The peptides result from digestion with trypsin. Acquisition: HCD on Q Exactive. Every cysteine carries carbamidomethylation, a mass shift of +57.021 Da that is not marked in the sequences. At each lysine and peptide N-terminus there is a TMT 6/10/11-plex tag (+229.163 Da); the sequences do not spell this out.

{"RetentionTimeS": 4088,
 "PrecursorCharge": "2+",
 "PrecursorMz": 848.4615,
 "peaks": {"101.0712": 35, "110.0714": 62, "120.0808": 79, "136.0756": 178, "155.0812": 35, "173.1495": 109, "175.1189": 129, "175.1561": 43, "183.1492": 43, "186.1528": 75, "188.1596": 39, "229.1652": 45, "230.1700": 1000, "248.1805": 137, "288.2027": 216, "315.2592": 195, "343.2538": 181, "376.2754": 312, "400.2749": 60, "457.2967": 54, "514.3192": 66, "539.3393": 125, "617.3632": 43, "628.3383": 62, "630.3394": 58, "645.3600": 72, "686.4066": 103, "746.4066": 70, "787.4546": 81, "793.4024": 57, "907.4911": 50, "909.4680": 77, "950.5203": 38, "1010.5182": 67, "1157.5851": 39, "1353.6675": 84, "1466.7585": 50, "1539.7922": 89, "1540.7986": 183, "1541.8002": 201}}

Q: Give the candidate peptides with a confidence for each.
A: {"IGGGMTYTFYK": "firm, 99%"}

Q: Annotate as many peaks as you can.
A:
120.08 → imm. F
136.08 → imm. Y
230.17 → intact tag
315.26 → a1
343.25 → b1
376.28 → y1
400.27 → b2
457.30 → b3
514.32 → b4
539.34 → y2
617.36 → a5
645.36 → b5
686.41 → y3
746.41 → b6
787.45 → y4
909.47 → b7
950.52 → y5
1010.52 → b8
1157.59 → b9
1353.67 → y10

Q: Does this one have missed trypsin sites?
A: Missed sites: 0.

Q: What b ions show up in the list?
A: b1, b2, b3, b4, b5, b6, b7, b8 and b9.

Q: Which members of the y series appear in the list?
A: y1, y2, y3, y4, y5 and y10.

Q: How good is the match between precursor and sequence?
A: We calculate m/z 848.4627, so the error is -1.4 ppm.